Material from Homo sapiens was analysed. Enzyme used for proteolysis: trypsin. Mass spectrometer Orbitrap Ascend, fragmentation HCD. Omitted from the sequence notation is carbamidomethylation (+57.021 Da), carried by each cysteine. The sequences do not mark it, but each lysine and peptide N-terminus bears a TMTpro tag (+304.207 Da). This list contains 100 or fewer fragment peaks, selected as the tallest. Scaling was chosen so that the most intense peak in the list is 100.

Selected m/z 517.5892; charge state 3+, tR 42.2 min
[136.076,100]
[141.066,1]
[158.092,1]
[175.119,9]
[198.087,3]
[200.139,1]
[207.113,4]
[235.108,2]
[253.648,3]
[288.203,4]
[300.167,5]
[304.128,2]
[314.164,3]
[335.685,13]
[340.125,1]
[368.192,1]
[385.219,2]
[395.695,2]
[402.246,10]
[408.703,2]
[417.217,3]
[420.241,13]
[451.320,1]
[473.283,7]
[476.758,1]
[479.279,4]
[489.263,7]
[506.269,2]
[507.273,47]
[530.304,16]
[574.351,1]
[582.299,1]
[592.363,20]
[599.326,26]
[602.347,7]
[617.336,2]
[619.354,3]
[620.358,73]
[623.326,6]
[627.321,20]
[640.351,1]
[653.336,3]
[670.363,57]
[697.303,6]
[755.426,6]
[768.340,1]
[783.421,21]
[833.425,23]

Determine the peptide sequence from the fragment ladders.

Precursor: m/z 517.5892; charge: 3+; neutral mass: 1549.746 Da.

Stepping through the y ions from the C-terminus, beginning from water plus a proton (19.018):
y1 175.119: +156.101 = R
y2 288.203: +113.084 = L/I
y3 402.246: +114.043 = N
y4 473.283: +71.037 = A
y5 530.304: +57.021 = G
y6 697.303: +166.999 = S(+79.97)
y7 768.340: +71.037 = A
Difference between MH+ and the last y ion: 782.41 = a gap that this step does not resolve

b series, read from the N-terminus, starting from a proton (1.007):
b1 420.241: +419.234 = D with the terminal +304.21
b2 507.273: +87.032 = S
b3 620.358: +113.085 = L/I
b4 783.421: +163.063 = Y

DSLYAS[Phospho]GANLR is the matched peptide, and its calculated mass is 1549.746 Da. Caveat: nothing in these steps tells L from I.

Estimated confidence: very high, 99%
Annotation: 136.076 [imm. Y]; 158.092 [y1-NH3]; 175.119 [y1]; 207.113 [internal YA-CO]; 235.108 [internal YA]; 288.203 [y2]; 300.167 [y6-H3PO4^2]; 335.685 [y7-H3PO4^2]; 385.219 [y3-NH3]; 402.246 [y3]; 417.217 [y8-H3PO4^2]; 420.241 [b1]; 473.283 [y4]; 479.279 [a2]; 489.263 [b2-H2O]; 507.273 [b2]; 530.304 [y5]; 592.363 [a3]; 599.326 [y6-H3PO4]; 602.347 [b3-H2O]; 620.358 [b3]; 670.363 [y7-H3PO4]; 697.303 [y6]; 755.426 [a4]; 768.340 [y7]; 783.421 [b4]; 833.425 [y8-H3PO4]